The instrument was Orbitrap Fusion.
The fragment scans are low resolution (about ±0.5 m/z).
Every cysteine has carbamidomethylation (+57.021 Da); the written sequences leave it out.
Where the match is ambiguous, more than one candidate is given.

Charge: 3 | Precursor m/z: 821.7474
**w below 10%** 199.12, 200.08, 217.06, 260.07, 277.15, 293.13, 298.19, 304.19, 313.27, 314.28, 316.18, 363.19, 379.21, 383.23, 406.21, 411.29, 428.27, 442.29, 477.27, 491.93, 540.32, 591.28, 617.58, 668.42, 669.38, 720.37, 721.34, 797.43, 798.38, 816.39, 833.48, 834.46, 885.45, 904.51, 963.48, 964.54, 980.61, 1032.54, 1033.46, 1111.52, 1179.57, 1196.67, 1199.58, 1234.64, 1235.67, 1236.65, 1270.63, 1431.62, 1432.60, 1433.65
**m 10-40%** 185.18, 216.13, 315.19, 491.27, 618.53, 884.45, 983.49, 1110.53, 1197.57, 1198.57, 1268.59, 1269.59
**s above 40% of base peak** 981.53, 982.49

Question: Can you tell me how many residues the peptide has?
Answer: Peptide length = 21 residues.

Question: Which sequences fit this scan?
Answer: TNVLYELAQYASEPSEQELLR(+10)
Assignment confidence: confident
Not ruled out: -

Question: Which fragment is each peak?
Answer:
185.18 y1
199.12 b2-NH3
216.13 b2
315.19 b3
411.29 y3
428.27 b4
491.27 y8^2+
540.32 y4
591.28 b5
668.42 y5
669.38 y5 iso1
720.37 b6
721.34 b6 iso1
797.43 y6
798.38 y6 iso1
833.48 b7
834.46 b7 iso1
884.45 y7
885.45 y7 iso1
904.51 b8
963.48 y8-H2O
981.53 y8
982.49 y8 iso1
1032.54 b9
1033.46 b9 iso1
1110.53 y9
1111.52 y9 iso1
1179.57 y10-H2O
1197.57 y10
1198.57 y10 iso1
1268.59 y11
1269.59 y11 iso1
1431.62 y12
1432.60 y12 iso1

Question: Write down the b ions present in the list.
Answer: b2, b3, b4, b5, b6, b7, b8 and b9.

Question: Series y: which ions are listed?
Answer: y1, y3, y4, y5, y6, y7, y8, y9, y10, y11 and y12.

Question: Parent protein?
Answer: NADPH--cytochrome P450 reductase (POR, P16435), residues 383 to 403.